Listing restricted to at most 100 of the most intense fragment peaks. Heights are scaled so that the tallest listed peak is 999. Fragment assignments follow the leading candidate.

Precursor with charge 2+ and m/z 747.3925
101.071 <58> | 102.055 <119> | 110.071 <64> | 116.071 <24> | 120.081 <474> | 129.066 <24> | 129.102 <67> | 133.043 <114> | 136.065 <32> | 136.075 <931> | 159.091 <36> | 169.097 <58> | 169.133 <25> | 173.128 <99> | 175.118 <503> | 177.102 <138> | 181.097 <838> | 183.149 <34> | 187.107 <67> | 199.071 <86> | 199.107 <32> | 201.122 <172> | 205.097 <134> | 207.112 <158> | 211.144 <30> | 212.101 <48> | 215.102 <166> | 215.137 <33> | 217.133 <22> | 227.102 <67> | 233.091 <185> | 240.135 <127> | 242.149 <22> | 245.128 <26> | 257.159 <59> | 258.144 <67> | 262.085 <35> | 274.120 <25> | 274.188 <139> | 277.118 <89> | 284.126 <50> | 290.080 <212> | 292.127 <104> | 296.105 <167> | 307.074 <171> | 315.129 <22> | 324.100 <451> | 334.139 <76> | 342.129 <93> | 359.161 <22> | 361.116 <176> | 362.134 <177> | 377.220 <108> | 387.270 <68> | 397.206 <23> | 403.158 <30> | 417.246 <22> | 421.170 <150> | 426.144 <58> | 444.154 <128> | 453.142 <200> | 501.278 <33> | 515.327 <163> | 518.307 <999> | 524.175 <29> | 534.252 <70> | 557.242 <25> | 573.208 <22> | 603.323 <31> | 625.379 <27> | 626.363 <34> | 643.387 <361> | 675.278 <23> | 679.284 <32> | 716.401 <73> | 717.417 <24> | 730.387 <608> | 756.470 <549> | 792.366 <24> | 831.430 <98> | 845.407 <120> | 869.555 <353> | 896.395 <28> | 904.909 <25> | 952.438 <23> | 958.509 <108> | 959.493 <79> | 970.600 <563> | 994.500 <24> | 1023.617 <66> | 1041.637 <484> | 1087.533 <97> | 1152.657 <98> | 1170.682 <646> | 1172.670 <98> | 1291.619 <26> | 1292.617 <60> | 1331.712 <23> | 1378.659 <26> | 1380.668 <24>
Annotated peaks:
ion	m/z
y1	175.118
y2	274.188
y3	387.270
y4	515.327
y5	643.387
y6	756.470
y7	869.555
y8	970.600
y9	1041.637
y10	1170.682
b2	324.100
b3	453.142
b4	524.175
y2-NH3	257.159
y5-NH3	626.363
a2	296.105
int. TL	215.137
int. LQ	242.149
int. C(+57.02)E-CO	262.085
int. C(+57.02)E	290.080
int. C(+57.02)EA	361.116
Q immonium	101.071
E immonium	102.055
C(cam) immonium	133.043
Y immonium	136.075
First choice: YC(+57.02)EATLLQQLVR
Certainty: 0.99
Molecular formula: C65H108N18O20S
Explained intensity: 46%
Protein: Ankyrin repeat and MYND domain-containing protein 2 (ANKMY2, Q8IV38)
Protein positions: 276-287
Measured neutral mass: 1492.770 Da
Stretches of unproven order: Y1-C2

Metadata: The sample was prepared from Homo sapiens. Conditions of this sample: run type: fraction series; strain: HCCLM3; material: cells; health: hepatocellular carcinoma; method: Q Exactive, data-dependent LC-MS/MS. Fragmentation by HCD.